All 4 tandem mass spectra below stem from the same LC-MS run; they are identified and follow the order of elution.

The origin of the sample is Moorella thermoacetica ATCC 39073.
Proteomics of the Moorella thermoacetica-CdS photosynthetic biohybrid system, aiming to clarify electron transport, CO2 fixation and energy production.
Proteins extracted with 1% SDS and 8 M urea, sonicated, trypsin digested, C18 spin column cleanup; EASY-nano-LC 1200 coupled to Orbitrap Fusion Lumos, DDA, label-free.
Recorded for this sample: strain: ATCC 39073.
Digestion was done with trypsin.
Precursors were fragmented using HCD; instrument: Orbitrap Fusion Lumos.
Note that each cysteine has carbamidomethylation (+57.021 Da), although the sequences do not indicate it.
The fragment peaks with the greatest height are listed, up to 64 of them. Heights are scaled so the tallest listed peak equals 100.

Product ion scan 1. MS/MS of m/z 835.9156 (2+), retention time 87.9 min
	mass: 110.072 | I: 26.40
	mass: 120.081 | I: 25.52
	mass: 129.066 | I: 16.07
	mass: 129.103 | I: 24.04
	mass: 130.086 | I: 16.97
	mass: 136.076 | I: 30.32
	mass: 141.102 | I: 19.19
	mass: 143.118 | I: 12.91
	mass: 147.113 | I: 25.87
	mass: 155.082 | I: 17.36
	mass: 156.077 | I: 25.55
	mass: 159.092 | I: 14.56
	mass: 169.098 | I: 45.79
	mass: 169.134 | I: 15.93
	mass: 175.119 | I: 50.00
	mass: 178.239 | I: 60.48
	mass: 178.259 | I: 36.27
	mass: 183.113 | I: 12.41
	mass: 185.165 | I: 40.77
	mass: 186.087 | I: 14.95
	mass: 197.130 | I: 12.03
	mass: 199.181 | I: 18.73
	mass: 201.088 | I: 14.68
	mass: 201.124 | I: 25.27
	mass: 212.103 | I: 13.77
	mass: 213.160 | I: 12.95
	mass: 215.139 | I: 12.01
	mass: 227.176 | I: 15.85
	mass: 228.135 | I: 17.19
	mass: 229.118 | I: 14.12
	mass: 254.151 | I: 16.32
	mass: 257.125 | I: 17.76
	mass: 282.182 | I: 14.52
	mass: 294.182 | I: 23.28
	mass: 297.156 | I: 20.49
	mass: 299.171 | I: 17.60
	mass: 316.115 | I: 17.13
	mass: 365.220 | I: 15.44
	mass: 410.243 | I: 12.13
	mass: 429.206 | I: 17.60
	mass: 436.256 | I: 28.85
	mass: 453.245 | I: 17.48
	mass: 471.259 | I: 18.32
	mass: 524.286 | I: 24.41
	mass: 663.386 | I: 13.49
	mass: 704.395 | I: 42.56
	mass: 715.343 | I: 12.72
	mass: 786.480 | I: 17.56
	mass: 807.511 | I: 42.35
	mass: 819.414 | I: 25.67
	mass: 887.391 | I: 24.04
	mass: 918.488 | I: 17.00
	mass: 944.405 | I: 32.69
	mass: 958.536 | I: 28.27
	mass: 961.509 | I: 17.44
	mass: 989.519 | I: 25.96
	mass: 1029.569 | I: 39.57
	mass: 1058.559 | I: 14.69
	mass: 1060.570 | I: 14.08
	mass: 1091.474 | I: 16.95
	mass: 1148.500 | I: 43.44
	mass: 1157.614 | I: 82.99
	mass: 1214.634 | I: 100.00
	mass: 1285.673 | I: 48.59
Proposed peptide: AGQEAGPAAVDIWMVR (fairly confident)
Chemical formula: C73H115N21O22S
Calculated monoisotopic mass: 1669.8246 Da
Mass error: -4.8 ppm
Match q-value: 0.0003
Peak labels:
	mass: 110.072 | I: 26.40 | ann: ?
	mass: 120.081 | I: 25.52 | ann: ?
	mass: 129.066 | I: 16.07 | ann: b2
	mass: 129.103 | I: 24.04 | ann: ?
	mass: 130.086 | I: 16.97 | ann: ?
	mass: 136.076 | I: 30.32 | ann: ?
	mass: 141.102 | I: 19.19 | ann: ?
	mass: 143.118 | I: 12.91 | ann: ?
	mass: 147.113 | I: 25.87 | ann: ?
	mass: 155.082 | I: 17.36 | ann: ?
	mass: 156.077 | I: 25.55 | ann: ?
	mass: 159.092 | I: 14.56 | ann: imm. W
	mass: 169.098 | I: 45.79 | ann: ?
	mass: 169.134 | I: 15.93 | ann: ?
	mass: 175.119 | I: 50.00 | ann: y1
	mass: 178.239 | I: 60.48 | ann: ?
	mass: 178.259 | I: 36.27 | ann: ?
	mass: 183.113 | I: 12.41 | ann: ?
	mass: 185.165 | I: 40.77 | ann: ?
	mass: 186.087 | I: 14.95 | ann: ?
	mass: 197.130 | I: 12.03 | ann: ?
	mass: 199.181 | I: 18.73 | ann: ?
	mass: 201.088 | I: 14.68 | ann: ?
	mass: 201.124 | I: 25.27 | ann: ?
	mass: 212.103 | I: 13.77 | ann: ?
	mass: 213.160 | I: 12.95 | ann: ?
	mass: 215.139 | I: 12.01 | ann: ?
	mass: 227.176 | I: 15.85 | ann: ?
	mass: 228.135 | I: 17.19 | ann: ?
	mass: 229.118 | I: 14.12 | ann: ?
	mass: 254.151 | I: 16.32 | ann: ?
	mass: 257.125 | I: 17.76 | ann: b3
	mass: 282.182 | I: 14.52 | ann: ?
	mass: 294.182 | I: 23.28 | ann: ?
	mass: 297.156 | I: 20.49 | ann: internal-AGPA
	mass: 299.171 | I: 17.60 | ann: ?
	mass: 316.115 | I: 17.13 | ann: ?
	mass: 365.220 | I: 15.44 | ann: ?
	mass: 410.243 | I: 12.13 | ann: ?
	mass: 429.206 | I: 17.60 | ann: ?
	mass: 436.256 | I: 28.85 | ann: ?
	mass: 453.245 | I: 17.48 | ann: ?
	mass: 471.259 | I: 18.32 | ann: ?
	mass: 524.286 | I: 24.41 | ann: ?
	mass: 663.386 | I: 13.49 | ann: ?
	mass: 704.395 | I: 42.56 | ann: y5
	mass: 715.343 | I: 12.72 | ann: ?
	mass: 786.480 | I: 17.56 | ann: ?
	mass: 807.511 | I: 42.35 | ann: ?
	mass: 819.414 | I: 25.67 | ann: y6
	mass: 887.391 | I: 24.04 | ann: ?
	mass: 918.488 | I: 17.00 | ann: y7
	mass: 944.405 | I: 32.69 | ann: ?
	mass: 958.536 | I: 28.27 | ann: ?
	mass: 961.509 | I: 17.44 | ann: ?
	mass: 989.519 | I: 25.96 | ann: y8
	mass: 1029.569 | I: 39.57 | ann: ?
	mass: 1058.559 | I: 14.69 | ann: ?
	mass: 1060.570 | I: 14.08 | ann: y9
	mass: 1091.474 | I: 16.95 | ann: ?
	mass: 1148.500 | I: 43.44 | ann: ?
	mass: 1157.614 | I: 82.99 | ann: y10
	mass: 1214.634 | I: 100.00 | ann: y11
	mass: 1285.673 | I: 48.59 | ann: y12

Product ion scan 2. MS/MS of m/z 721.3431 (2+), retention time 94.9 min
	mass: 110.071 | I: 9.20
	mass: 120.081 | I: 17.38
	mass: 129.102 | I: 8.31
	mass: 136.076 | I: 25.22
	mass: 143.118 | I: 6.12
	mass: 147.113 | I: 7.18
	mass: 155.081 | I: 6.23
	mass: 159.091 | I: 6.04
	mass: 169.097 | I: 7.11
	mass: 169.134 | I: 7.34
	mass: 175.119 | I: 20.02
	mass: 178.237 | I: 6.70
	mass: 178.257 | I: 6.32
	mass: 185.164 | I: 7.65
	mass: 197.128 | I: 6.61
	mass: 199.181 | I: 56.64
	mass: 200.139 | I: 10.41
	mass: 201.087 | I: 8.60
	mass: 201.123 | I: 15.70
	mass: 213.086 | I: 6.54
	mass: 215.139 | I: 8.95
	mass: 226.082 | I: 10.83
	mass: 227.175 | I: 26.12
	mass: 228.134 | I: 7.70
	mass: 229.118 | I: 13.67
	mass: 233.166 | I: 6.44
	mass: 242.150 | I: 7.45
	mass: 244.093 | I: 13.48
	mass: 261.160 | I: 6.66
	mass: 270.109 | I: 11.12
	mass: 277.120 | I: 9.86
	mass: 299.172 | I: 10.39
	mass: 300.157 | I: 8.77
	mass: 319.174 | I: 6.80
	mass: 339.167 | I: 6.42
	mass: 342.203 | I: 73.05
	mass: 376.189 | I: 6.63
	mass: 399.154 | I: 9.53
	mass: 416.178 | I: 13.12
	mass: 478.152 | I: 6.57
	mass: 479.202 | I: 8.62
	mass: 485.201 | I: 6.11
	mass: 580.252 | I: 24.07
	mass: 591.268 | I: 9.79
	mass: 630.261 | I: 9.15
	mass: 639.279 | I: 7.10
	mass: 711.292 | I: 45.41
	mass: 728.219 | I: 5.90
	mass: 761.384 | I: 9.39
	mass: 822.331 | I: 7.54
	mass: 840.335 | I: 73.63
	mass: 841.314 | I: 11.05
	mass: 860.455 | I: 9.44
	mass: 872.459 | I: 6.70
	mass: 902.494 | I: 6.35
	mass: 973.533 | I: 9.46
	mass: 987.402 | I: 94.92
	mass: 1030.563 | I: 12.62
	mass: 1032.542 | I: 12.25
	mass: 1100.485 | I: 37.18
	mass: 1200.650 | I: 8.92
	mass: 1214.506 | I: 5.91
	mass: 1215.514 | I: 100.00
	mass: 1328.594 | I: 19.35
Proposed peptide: ILDLFEMTCGSR (confident)
Chemical formula: C61H100N16O20S2
Calculated monoisotopic mass: 1440.6741 Da
Mass error: -1.7 ppm
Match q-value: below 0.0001
Peak labels:
	mass: 110.071 | I: 9.20 | ann: ?
	mass: 120.081 | I: 17.38 | ann: imm. F
	mass: 129.102 | I: 8.31 | ann: ?
	mass: 136.076 | I: 25.22 | ann: ?
	mass: 143.118 | I: 6.12 | ann: ?
	mass: 147.113 | I: 7.18 | ann: ?
	mass: 155.081 | I: 6.23 | ann: ?
	mass: 159.091 | I: 6.04 | ann: ?
	mass: 169.097 | I: 7.11 | ann: ?
	mass: 169.134 | I: 7.34 | ann: ?
	mass: 175.119 | I: 20.02 | ann: y1
	mass: 178.237 | I: 6.70 | ann: ?
	mass: 178.257 | I: 6.32 | ann: ?
	mass: 185.164 | I: 7.65 | ann: ?
	mass: 197.128 | I: 6.61 | ann: ?
	mass: 199.181 | I: 56.64 | ann: a2
	mass: 200.139 | I: 10.41 | ann: ?
	mass: 201.087 | I: 8.60 | ann: ?
	mass: 201.123 | I: 15.70 | ann: internal-LD-CO
	mass: 213.086 | I: 6.54 | ann: ?
	mass: 215.139 | I: 8.95 | ann: ?
	mass: 226.082 | I: 10.83 | ann: ?
	mass: 227.175 | I: 26.12 | ann: b2
	mass: 228.134 | I: 7.70 | ann: ?
	mass: 229.118 | I: 13.67 | ann: internal-LD
	mass: 233.166 | I: 6.44 | ann: internal-LF-CO
	mass: 242.150 | I: 7.45 | ann: ?
	mass: 244.093 | I: 13.48 | ann: ?
	mass: 261.160 | I: 6.66 | ann: internal-LF
	mass: 270.109 | I: 11.12 | ann: ?
	mass: 277.120 | I: 9.86 | ann: internal-FE
	mass: 299.172 | I: 10.39 | ann: ?
	mass: 300.157 | I: 8.77 | ann: ?
	mass: 319.174 | I: 6.80 | ann: y3
	mass: 339.167 | I: 6.42 | ann: ?
	mass: 342.203 | I: 73.05 | ann: b3
	mass: 376.189 | I: 6.63 | ann: internal-DLF
	mass: 399.154 | I: 9.53 | ann: ?
	mass: 416.178 | I: 13.12 | ann: ?
	mass: 478.152 | I: 6.57 | ann: ?
	mass: 479.202 | I: 8.62 | ann: y4
	mass: 485.201 | I: 6.11 | ann: y8-H2O 2+
	mass: 580.252 | I: 24.07 | ann: y5
	mass: 591.268 | I: 9.79 | ann: ?
	mass: 630.261 | I: 9.15 | ann: ?
	mass: 639.279 | I: 7.10 | ann: ?
	mass: 711.292 | I: 45.41 | ann: y6
	mass: 728.219 | I: 5.90 | ann: ?
	mass: 761.384 | I: 9.39 | ann: ?
	mass: 822.331 | I: 7.54 | ann: y7-H2O
	mass: 840.335 | I: 73.63 | ann: y7
	mass: 841.314 | I: 11.05 | ann: ?
	mass: 860.455 | I: 9.44 | ann: ?
	mass: 872.459 | I: 6.70 | ann: ?
	mass: 902.494 | I: 6.35 | ann: ?
	mass: 973.533 | I: 9.46 | ann: ?
	mass: 987.402 | I: 94.92 | ann: y8
	mass: 1030.563 | I: 12.62 | ann: ?
	mass: 1032.542 | I: 12.25 | ann: ?
	mass: 1100.485 | I: 37.18 | ann: y9
	mass: 1200.650 | I: 8.92 | ann: ?
	mass: 1214.506 | I: 5.91 | ann: ?
	mass: 1215.514 | I: 100.00 | ann: y10
	mass: 1328.594 | I: 19.35 | ann: y11

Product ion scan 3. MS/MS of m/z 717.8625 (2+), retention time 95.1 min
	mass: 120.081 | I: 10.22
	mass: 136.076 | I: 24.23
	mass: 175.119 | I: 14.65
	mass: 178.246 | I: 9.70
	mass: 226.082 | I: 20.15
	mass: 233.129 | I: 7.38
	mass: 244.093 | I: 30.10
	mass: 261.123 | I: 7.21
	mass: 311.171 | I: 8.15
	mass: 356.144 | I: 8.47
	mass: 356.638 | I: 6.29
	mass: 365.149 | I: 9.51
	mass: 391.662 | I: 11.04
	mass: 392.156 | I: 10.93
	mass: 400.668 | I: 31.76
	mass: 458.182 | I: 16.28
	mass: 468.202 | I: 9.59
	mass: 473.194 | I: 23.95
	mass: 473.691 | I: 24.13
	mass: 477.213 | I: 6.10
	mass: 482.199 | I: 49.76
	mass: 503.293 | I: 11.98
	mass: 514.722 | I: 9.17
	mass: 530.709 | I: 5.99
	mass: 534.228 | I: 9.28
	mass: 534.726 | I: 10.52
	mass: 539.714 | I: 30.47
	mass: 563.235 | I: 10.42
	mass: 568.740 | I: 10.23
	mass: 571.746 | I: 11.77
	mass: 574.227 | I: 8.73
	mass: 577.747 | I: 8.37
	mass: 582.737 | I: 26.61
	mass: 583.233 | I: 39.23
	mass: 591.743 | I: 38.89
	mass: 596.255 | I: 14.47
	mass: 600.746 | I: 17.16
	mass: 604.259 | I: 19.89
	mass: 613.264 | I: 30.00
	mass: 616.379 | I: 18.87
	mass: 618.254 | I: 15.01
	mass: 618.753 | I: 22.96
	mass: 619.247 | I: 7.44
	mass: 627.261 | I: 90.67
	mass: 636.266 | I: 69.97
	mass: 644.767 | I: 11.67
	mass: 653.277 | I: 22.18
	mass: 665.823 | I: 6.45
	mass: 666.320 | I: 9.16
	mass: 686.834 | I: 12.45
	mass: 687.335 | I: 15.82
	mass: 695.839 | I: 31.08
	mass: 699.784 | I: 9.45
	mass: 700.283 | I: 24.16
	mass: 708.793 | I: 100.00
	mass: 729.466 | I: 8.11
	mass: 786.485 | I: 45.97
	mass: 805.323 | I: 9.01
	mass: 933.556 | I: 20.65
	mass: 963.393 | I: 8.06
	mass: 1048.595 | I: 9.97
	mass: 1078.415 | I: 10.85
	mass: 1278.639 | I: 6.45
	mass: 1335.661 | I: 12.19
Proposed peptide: VGDDDFGLLNLTR (fairly confident)
Chemical formula: C62H99N17O22
Calculated monoisotopic mass: 1433.7151 Da
Mass error: -3.2 ppm
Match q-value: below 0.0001
Peak labels:
	mass: 120.081 | I: 10.22 | ann: imm. F
	mass: 136.076 | I: 24.23 | ann: ?
	mass: 175.119 | I: 14.65 | ann: y1
	mass: 178.246 | I: 9.70 | ann: ?
	mass: 226.082 | I: 20.15 | ann: ?
	mass: 233.129 | I: 7.38 | ann: ?
	mass: 244.093 | I: 30.10 | ann: ?
	mass: 261.123 | I: 7.21 | ann: ?
	mass: 311.171 | I: 8.15 | ann: ?
	mass: 356.144 | I: 8.47 | ann: ?
	mass: 356.638 | I: 6.29 | ann: ?
	mass: 365.149 | I: 9.51 | ann: ?
	mass: 391.662 | I: 11.04 | ann: ?
	mass: 392.156 | I: 10.93 | ann: ?
	mass: 400.668 | I: 31.76 | ann: ?
	mass: 458.182 | I: 16.28 | ann: ?
	mass: 468.202 | I: 9.59 | ann: ?
	mass: 473.194 | I: 23.95 | ann: ?
	mass: 473.691 | I: 24.13 | ann: ?
	mass: 477.213 | I: 6.10 | ann: ?
	mass: 482.199 | I: 49.76 | ann: ?
	mass: 503.293 | I: 11.98 | ann: y4
	mass: 514.722 | I: 9.17 | ann: ?
	mass: 530.709 | I: 5.99 | ann: ?
	mass: 534.228 | I: 9.28 | ann: ?
	mass: 534.726 | I: 10.52 | ann: ?
	mass: 539.714 | I: 30.47 | ann: ?
	mass: 563.235 | I: 10.42 | ann: ?
	mass: 568.740 | I: 10.23 | ann: ?
	mass: 571.746 | I: 11.77 | ann: ?
	mass: 574.227 | I: 8.73 | ann: ?
	mass: 577.747 | I: 8.37 | ann: ?
	mass: 582.737 | I: 26.61 | ann: ?
	mass: 583.233 | I: 39.23 | ann: ?
	mass: 591.743 | I: 38.89 | ann: ?
	mass: 596.255 | I: 14.47 | ann: ?
	mass: 600.746 | I: 17.16 | ann: ?
	mass: 604.259 | I: 19.89 | ann: ?
	mass: 613.264 | I: 30.00 | ann: ?
	mass: 616.379 | I: 18.87 | ann: y5
	mass: 618.254 | I: 15.01 | ann: ?
	mass: 618.753 | I: 22.96 | ann: ?
	mass: 619.247 | I: 7.44 | ann: ?
	mass: 627.261 | I: 90.67 | ann: ?
	mass: 636.266 | I: 69.97 | ann: ?
	mass: 644.767 | I: 11.67 | ann: ?
	mass: 653.277 | I: 22.18 | ann: ?
	mass: 665.823 | I: 6.45 | ann: ?
	mass: 666.320 | I: 9.16 | ann: ?
	mass: 686.834 | I: 12.45 | ann: ?
	mass: 687.335 | I: 15.82 | ann: ?
	mass: 695.839 | I: 31.08 | ann: ?
	mass: 699.784 | I: 9.45 | ann: ?
	mass: 700.283 | I: 24.16 | ann: ?
	mass: 708.793 | I: 100.00 | ann: ?
	mass: 729.466 | I: 8.11 | ann: y6
	mass: 786.485 | I: 45.97 | ann: y7
	mass: 805.323 | I: 9.01 | ann: ?
	mass: 933.556 | I: 20.65 | ann: y8
	mass: 963.393 | I: 8.06 | ann: ?
	mass: 1048.595 | I: 9.97 | ann: y9
	mass: 1078.415 | I: 10.85 | ann: ?
	mass: 1278.639 | I: 6.45 | ann: y11
	mass: 1335.661 | I: 12.19 | ann: y12

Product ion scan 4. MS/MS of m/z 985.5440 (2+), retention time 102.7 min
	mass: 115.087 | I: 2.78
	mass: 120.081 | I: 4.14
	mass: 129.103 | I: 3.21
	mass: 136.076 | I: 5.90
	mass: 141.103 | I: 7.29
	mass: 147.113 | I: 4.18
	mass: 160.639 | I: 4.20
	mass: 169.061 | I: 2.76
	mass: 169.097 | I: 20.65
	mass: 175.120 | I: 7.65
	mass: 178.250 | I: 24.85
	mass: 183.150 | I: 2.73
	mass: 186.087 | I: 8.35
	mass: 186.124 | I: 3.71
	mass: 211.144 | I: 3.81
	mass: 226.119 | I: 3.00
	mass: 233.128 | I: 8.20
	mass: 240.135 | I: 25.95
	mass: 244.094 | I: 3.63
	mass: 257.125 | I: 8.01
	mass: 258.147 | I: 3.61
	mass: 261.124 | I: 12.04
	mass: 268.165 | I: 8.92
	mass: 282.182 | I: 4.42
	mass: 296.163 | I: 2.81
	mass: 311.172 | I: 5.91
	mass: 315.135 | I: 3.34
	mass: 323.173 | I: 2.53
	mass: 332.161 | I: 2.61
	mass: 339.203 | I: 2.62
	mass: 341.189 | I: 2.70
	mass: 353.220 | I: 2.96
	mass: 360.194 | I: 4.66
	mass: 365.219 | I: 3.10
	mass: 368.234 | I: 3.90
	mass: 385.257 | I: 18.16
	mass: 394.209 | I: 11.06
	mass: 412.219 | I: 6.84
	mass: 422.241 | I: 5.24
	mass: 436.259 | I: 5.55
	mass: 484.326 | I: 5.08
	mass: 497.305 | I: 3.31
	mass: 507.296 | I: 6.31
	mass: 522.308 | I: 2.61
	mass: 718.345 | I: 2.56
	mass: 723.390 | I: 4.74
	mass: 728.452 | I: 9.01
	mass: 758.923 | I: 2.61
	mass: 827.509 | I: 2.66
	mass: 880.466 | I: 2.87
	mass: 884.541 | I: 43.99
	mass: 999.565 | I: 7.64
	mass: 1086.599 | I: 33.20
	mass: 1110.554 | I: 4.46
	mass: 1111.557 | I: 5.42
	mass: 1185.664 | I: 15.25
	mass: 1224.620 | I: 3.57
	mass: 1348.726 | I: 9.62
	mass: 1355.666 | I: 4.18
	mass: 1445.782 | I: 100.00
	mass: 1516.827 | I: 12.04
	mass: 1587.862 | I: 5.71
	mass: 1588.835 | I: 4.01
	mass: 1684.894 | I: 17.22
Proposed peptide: ATLPAAPYVSDGVLMVPLR (confident)
Chemical formula: C90H148N22O25S
Calculated monoisotopic mass: 1969.0707 Da
Mass error: +1.4 ppm
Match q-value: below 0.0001
Peak labels:
	mass: 115.087 | I: 2.78 | ann: ?
	mass: 120.081 | I: 4.14 | ann: ?
	mass: 129.103 | I: 3.21 | ann: ?
	mass: 136.076 | I: 5.90 | ann: imm. Y
	mass: 141.103 | I: 7.29 | ann: internal-PA-CO
	mass: 147.113 | I: 4.18 | ann: ?
	mass: 160.639 | I: 4.20 | ann: ?
	mass: 169.061 | I: 2.76 | ann: ?
	mass: 169.097 | I: 20.65 | ann: internal-PA
	mass: 175.120 | I: 7.65 | ann: y1
	mass: 178.250 | I: 24.85 | ann: ?
	mass: 183.150 | I: 2.73 | ann: internal-LP-CO
	mass: 186.087 | I: 8.35 | ann: ?
	mass: 186.124 | I: 3.71 | ann: ?
	mass: 211.144 | I: 3.81 | ann: internal-LP
	mass: 226.119 | I: 3.00 | ann: ?
	mass: 233.128 | I: 8.20 | ann: internal-PY-CO
	mass: 240.135 | I: 25.95 | ann: internal-PAA
	mass: 244.094 | I: 3.63 | ann: ?
	mass: 257.125 | I: 8.01 | ann: ?
	mass: 258.147 | I: 3.61 | ann: ?
	mass: 261.124 | I: 12.04 | ann: internal-PY
	mass: 268.165 | I: 8.92 | ann: b3-H2O
	mass: 282.182 | I: 4.42 | ann: internal-LPA
	mass: 296.163 | I: 2.81 | ann: ?
	mass: 311.172 | I: 5.91 | ann: ?
	mass: 315.135 | I: 3.34 | ann: ?
	mass: 323.173 | I: 2.53 | ann: ?
	mass: 332.161 | I: 2.61 | ann: internal-APY
	mass: 339.203 | I: 2.62 | ann: ?
	mass: 341.189 | I: 2.70 | ann: ?
	mass: 353.220 | I: 2.96 | ann: internal-LPAA
	mass: 360.194 | I: 4.66 | ann: internal-PYV
	mass: 365.219 | I: 3.10 | ann: b4-H2O
	mass: 368.234 | I: 3.90 | ann: y3-NH3
	mass: 385.257 | I: 18.16 | ann: y3
	mass: 394.209 | I: 11.06 | ann: ?
	mass: 412.219 | I: 6.84 | ann: ?
	mass: 422.241 | I: 5.24 | ann: ?
	mass: 436.259 | I: 5.55 | ann: b5-H2O
	mass: 484.326 | I: 5.08 | ann: y4
	mass: 497.305 | I: 3.31 | ann: ?
	mass: 507.296 | I: 6.31 | ann: b6-H2O
	mass: 522.308 | I: 2.61 | ann: ?
	mass: 718.345 | I: 2.56 | ann: ?
	mass: 723.390 | I: 4.74 | ann: y13 2+
	mass: 728.452 | I: 9.01 | ann: y6
	mass: 758.923 | I: 2.61 | ann: y14 2+
	mass: 827.509 | I: 2.66 | ann: y7
	mass: 880.466 | I: 2.87 | ann: ?
	mass: 884.541 | I: 43.99 | ann: y8
	mass: 999.565 | I: 7.64 | ann: y9
	mass: 1086.599 | I: 33.20 | ann: y10
	mass: 1110.554 | I: 4.46 | ann: ?
	mass: 1111.557 | I: 5.42 | ann: ?
	mass: 1185.664 | I: 15.25 | ann: y11
	mass: 1224.620 | I: 3.57 | ann: b13-H2O
	mass: 1348.726 | I: 9.62 | ann: y12
	mass: 1355.666 | I: 4.18 | ann: ?
	mass: 1445.782 | I: 100.00 | ann: y13
	mass: 1516.827 | I: 12.04 | ann: y14
	mass: 1587.862 | I: 5.71 | ann: y15
	mass: 1588.835 | I: 4.01 | ann: ?
	mass: 1684.894 | I: 17.22 | ann: y16